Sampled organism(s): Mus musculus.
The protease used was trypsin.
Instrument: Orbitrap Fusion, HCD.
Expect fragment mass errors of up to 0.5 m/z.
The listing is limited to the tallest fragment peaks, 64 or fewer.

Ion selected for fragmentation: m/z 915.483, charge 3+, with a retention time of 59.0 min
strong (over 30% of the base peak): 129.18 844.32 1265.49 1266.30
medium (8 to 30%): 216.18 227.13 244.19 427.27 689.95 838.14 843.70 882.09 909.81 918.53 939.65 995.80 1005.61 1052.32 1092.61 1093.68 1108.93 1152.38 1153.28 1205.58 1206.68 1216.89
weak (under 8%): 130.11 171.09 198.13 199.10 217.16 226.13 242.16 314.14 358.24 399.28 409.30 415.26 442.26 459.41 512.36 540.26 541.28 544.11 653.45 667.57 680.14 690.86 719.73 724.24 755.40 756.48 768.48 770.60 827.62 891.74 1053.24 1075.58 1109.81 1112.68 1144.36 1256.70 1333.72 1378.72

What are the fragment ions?
y2	244.19
y3	358.24
y4	459.41
y8	918.53
y9	1005.61
y10	1092.61
y11	1205.58
y12	1333.72
y12 2+	667.57
y13 2+	724.24
y18 2+	995.80
y19 2+	1052.32
y20 2+	1108.93
y21 2+	1152.38
y22 2+	1216.89
y23 2+	1265.49
b2	216.18
b7	755.40
b10	1112.68
b14 2+	770.60
y1-H2O	129.18
y2-H2O	226.13
y2-NH3	227.13
y10-NH3	1075.58
b2-H2O	198.13
b2-NH3	199.10
b5-NH3	512.36
y23-H2O 3+ or y23-NH3 3+	838.14
parent-H2O 3+	909.81
y10 M+1	1093.68
y11 M+1	1206.68

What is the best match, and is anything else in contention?
SKPESLILDEGELKISSPNTFTNPK
Confidence in the match: 0.99